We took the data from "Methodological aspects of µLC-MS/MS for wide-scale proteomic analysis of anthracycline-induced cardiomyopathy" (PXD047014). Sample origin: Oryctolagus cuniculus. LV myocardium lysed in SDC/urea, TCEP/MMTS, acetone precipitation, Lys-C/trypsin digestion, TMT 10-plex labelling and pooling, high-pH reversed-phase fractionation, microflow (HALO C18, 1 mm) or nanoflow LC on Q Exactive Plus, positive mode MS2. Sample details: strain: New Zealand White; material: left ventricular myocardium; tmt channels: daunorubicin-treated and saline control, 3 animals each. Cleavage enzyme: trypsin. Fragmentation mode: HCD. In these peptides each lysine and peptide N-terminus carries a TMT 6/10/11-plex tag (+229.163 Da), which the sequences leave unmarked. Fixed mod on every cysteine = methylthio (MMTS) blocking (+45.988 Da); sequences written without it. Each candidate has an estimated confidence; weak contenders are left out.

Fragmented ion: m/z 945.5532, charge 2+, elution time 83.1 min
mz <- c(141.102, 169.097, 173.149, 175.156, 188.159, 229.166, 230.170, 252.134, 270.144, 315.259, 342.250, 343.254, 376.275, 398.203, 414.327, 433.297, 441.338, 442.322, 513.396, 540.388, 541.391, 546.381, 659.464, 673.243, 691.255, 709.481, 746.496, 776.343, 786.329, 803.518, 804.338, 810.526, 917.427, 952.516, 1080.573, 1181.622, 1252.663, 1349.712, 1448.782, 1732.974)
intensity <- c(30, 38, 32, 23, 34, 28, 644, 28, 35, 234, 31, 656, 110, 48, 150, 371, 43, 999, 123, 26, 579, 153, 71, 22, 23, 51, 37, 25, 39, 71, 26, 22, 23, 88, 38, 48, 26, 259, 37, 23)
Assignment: LVVPATQCGSLIGK, probability 99%
Calculated monoisotopic mass: 1889.0884 Da; Precursor error: +1.8 ppm; Intensity explained: 93%; Bond coverage: 13 of 13; Source protein: Poly(rC)-binding protein 1 (PCBP1, O19048); Position in protein: 102-115; Residues the ladder does not order: none
Peaks accounted for:
int. PA-CO	141.102
int. PA	169.097
tag ion	230.170
int. PAT-H2O	252.134
int. PAT	270.144
a1	315.259
b1	343.254
y1	376.275
int. PATQ	398.203
a2	414.327
y2	433.297
b2	442.322
a3	513.396
b3	541.391
y3	546.381
y4	659.464
b5	709.481
y5	746.496
y6	803.518
b6	810.526
y7	952.516
y8	1080.573
y9	1181.622
y10	1252.663
y11	1349.712
y12	1448.782